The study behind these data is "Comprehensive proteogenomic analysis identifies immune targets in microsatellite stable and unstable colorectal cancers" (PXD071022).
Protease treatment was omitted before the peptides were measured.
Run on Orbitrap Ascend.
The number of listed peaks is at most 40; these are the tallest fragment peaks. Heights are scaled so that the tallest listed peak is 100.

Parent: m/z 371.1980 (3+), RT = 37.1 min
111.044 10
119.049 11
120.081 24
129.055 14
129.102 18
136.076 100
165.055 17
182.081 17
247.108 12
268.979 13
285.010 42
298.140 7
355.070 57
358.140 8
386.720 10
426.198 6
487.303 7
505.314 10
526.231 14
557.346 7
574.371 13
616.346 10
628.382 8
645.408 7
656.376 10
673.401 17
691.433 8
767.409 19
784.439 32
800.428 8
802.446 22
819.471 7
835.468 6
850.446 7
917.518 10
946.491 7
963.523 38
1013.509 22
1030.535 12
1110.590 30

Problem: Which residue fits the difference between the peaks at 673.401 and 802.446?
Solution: The step is 129.045; glutamate (E) has residue mass 129.043 and matches it.

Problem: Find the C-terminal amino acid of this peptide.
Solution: Tyrosine [Y].

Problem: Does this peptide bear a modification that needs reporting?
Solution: The answer is no.

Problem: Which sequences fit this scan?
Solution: KTKFPAEQY (confidence 0.99)

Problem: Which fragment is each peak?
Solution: {"imm F": 120.08, "imm Y": 136.08, "y1+": 182.08, "int. PAE": 298.14, "int. PAEQ": 426.20, "b4-H2O+": 487.30, "b4+": 505.31, "a6+": 645.41, "b6-NH3+": 656.38, "b6+": 673.40, "b7-H2O+": 784.44, "b7+": 802.45}

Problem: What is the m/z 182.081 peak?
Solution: m/z 182.081 is due to y1+, that is, the last residue (Y), charge 1+.

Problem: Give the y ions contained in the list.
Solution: y1.

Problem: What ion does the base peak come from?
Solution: Identity of m/z 136.076: imm Y - the immonium ion of tyrosine.

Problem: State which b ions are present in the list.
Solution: b4, b6 and b7.